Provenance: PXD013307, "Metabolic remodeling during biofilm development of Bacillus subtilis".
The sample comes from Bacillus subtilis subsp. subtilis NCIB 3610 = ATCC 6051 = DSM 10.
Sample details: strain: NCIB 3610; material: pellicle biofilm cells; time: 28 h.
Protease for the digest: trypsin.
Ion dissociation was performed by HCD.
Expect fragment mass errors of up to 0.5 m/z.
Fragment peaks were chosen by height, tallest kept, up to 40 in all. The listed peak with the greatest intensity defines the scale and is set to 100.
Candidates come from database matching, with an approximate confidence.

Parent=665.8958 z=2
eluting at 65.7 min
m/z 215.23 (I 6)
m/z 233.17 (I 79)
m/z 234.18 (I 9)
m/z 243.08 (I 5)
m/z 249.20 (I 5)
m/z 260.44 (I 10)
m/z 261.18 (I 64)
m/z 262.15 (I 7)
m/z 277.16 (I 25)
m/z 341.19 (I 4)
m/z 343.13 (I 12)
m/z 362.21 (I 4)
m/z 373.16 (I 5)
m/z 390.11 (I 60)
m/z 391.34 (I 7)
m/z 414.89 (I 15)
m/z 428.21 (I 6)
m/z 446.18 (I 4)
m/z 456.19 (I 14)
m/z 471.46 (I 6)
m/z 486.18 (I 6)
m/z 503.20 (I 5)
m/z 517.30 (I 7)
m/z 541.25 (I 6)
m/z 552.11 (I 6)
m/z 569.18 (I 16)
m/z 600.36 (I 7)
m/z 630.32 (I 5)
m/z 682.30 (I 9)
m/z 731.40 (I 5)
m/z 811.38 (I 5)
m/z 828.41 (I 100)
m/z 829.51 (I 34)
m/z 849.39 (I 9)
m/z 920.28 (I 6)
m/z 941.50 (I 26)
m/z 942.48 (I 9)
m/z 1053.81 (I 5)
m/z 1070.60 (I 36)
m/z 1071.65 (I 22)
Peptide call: IFELPMNLLLK [confident, 99%]
PTMs: none; Theoretical neutral mass: 1329.7730 Da; Share of listed intensity explained: 67%; Cleavages seen: 5 of 10; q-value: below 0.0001; Organism: Bacillus subtilis; Precursor neutral mass: 1329.777 Da; Order not fixed by the main ion series: I1-F2, P5-L8, L10-K11
Interpreted peaks: y2 = 260.44; y3 = 373.16; y7 = 828.41; y7^2 = 414.89; y8^2 = 471.46; y9 = 1070.60; b2 = 261.18; b3 = 390.11; b4 = 503.20; y7-NH3 = 811.38; a2 = 233.17; a3 = 362.21; y8 or b8-NH3 = 941.50; y7+i = 829.51